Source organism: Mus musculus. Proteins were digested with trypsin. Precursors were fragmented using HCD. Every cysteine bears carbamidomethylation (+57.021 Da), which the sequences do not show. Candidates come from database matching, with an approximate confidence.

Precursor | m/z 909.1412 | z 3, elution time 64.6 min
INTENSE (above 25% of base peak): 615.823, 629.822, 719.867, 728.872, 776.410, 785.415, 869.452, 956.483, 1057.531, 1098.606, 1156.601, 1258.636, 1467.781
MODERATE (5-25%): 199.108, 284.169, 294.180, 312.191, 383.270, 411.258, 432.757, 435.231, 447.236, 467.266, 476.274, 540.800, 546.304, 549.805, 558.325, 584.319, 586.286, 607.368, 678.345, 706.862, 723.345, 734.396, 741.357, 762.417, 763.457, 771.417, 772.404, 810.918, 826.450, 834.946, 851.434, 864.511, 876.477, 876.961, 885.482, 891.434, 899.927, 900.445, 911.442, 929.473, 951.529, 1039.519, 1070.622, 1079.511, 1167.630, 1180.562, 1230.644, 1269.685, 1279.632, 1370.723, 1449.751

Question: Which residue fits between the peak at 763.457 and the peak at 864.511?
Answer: They sit 101.054 apart, and that matches threonine (T) (residue mass 101.048).

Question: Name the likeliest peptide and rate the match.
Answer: RLLSHGVTSFCPTLVTSPPEVYHK
Confidence in the match: 0.99

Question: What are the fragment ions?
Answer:
y_7: 869.452
y_9: 1057.531
b_13-H2O++: 719.867
y_10: 1156.601
b_11++: 629.822
b_13++: 728.872
y_8: 956.483
b_11: 1258.636
y_13: 1467.781
b_10: 1098.606
b_14++: 785.415
b_14-H2O++: 776.410
b_15++: 834.946
b_7: 763.457
y_11: 1269.685
y_6: 772.404
b_16-NH3++: 876.961
b_10-H2O++: 540.800
b_16-H2O++: 876.477
b_5: 607.368
y_3: 447.236
b_9-H2O++: 467.266
a_11: 1230.644
y_7++: 435.231
internal PTL-H2O: 294.180
b_8: 864.511
internal PTL: 312.191
y_9-H2O: 1039.519
y_13++: 734.396
b_9: 951.529
y_4: 546.304
y_7-H2O: 851.434
y_2: 284.169
internal PPEVY: 586.286
b_16++: 885.482
b_8++: 432.757
y_12: 1370.723
internal PPEVYH: 723.345
b_9++: 476.274
b_10++: 549.805
b_12++: 678.345
internal PT: 199.108
internal PTLV: 411.258